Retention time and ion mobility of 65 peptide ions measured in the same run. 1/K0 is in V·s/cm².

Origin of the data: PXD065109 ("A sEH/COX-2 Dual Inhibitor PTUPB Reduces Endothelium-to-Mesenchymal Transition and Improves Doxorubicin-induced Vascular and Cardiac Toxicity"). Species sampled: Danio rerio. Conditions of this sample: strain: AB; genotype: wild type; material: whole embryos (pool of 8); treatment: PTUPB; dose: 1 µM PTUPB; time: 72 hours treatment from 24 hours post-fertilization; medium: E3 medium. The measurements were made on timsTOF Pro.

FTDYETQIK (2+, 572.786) RT 28.8 min; 1/K0 = 0.876
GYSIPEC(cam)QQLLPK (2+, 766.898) RT 56.8 min; 1/K0 = 0.992
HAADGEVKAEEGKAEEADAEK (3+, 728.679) RT 21.3 min; 1/K0 = 0.929
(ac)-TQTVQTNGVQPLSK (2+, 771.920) RT 33.2 min; 1/K0 = 1.015
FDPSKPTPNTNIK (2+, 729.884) RT 57.9 min; 1/K0 = 0.967
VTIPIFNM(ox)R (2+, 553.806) RT 67.3 min; 1/K0 = 0.825
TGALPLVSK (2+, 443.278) RT 33.1 min; 1/K0 = 0.747
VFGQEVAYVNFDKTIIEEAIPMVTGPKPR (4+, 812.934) RT 68.5 min; 1/K0 = 1.028
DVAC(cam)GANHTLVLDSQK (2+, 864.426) RT 58.0 min; 1/K0 = 1.082
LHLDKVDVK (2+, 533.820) RT 26.4 min; 1/K0 = 0.830
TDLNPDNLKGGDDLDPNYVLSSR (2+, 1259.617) RT 64.2 min; 1/K0 = 1.197
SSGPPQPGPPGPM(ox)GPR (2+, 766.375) RT 40.6 min; 1/K0 = 0.917
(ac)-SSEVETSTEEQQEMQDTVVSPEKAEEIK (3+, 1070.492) RT 49.1 min; 1/K0 = 1.101
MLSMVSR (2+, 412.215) RT 28.8 min; 1/K0 = 0.745
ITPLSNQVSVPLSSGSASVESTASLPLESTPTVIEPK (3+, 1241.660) RT 66.0 min; 1/K0 = 1.107
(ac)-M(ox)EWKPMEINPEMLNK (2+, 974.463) RT 64.1 min; 1/K0 = 1.119
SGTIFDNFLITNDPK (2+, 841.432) RT 67.5 min; 1/K0 = 1.066
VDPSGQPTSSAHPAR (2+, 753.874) RT 18.6 min; 1/K0 = 0.927
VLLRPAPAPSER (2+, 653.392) RT 27.3 min; 1/K0 = 0.938
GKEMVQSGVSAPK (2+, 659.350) RT 22.2 min; 1/K0 = 0.952
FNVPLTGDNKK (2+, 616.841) RT 30.9 min; 1/K0 = 0.894
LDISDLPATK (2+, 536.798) RT 54.6 min; 1/K0 = 0.827
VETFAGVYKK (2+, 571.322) RT 27.4 min; 1/K0 = 0.876
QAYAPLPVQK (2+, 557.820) RT 50.8 min; 1/K0 = 0.861
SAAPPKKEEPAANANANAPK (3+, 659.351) RT 18.9 min; 1/K0 = 0.883
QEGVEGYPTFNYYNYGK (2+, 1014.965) RT 56.4 min; 1/K0 = 1.132
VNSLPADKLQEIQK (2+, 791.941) RT 62.2 min; 1/K0 = 1.052
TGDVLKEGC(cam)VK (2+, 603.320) RT 23.2 min; 1/K0 = 0.900
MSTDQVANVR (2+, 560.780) RT 24.5 min; 1/K0 = 0.828
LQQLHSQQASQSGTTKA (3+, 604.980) RT 20.0 min; 1/K0 = 0.795
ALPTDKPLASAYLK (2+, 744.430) RT 67.8 min; 1/K0 = 1.020
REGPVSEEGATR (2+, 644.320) RT 18.4 min; 1/K0 = 0.852
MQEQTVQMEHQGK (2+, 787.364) RT 21.1 min; 1/K0 = 1.023
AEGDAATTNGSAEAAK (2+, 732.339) RT 17.4 min; 1/K0 = 0.962
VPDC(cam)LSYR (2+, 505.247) RT 27.7 min; 1/K0 = 0.813
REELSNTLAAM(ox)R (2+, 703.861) RT 25.5 min; 1/K0 = 0.931
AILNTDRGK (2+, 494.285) RT 20.4 min; 1/K0 = 0.817
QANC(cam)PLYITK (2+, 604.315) RT 30.2 min; 1/K0 = 0.876
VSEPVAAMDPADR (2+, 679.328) RT 48.9 min; 1/K0 = 0.923
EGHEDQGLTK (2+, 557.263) RT 15.6 min; 1/K0 = 0.825
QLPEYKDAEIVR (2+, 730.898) RT 63.8 min; 1/K0 = 1.016
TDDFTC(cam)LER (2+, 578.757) RT 31.3 min; 1/K0 = 0.860
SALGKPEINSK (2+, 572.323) RT 22.3 min; 1/K0 = 0.893
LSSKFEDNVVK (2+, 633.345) RT 27.2 min; 1/K0 = 0.939
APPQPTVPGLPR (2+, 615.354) RT 55.8 min; 1/K0 = 0.894
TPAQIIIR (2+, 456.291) RT 32.5 min; 1/K0 = 0.790
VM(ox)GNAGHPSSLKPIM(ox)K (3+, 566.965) RT 21.8 min; 1/K0 = 0.852
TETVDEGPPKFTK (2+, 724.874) RT 26.9 min; 1/K0 = 0.946
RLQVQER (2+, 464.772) RT 18.3 min; 1/K0 = 0.786
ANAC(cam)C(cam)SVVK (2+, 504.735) RT 19.3 min; 1/K0 = 0.792
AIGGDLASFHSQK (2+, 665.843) RT 30.4 min; 1/K0 = 0.966
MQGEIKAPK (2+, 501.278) RT 21.1 min; 1/K0 = 0.838
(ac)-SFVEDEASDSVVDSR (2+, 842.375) RT 41.8 min; 1/K0 = 1.060
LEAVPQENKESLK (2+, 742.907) RT 25.3 min; 1/K0 = 0.979
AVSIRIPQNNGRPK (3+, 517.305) RT 27.1 min; 1/K0 = 0.757
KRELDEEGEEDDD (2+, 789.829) RT 18.6 min; 1/K0 = 0.932
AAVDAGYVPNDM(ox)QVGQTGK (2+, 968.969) RT 40.7 min; 1/K0 = 1.076
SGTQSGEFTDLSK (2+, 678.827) RT 27.9 min; 1/K0 = 0.923
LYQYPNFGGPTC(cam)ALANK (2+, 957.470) RT 58.1 min; 1/K0 = 1.122
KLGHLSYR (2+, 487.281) RT 68.5 min; 1/K0 = 0.795
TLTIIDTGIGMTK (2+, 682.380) RT 64.7 min; 1/K0 = 0.943
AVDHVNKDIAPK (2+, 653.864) RT 20.4 min; 1/K0 = 0.947
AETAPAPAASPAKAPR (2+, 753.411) RT 22.0 min; 1/K0 = 0.971
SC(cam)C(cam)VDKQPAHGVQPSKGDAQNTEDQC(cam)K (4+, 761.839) RT 19.6 min; 1/K0 = 0.907
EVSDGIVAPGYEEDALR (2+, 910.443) RT 55.4 min; 1/K0 = 1.067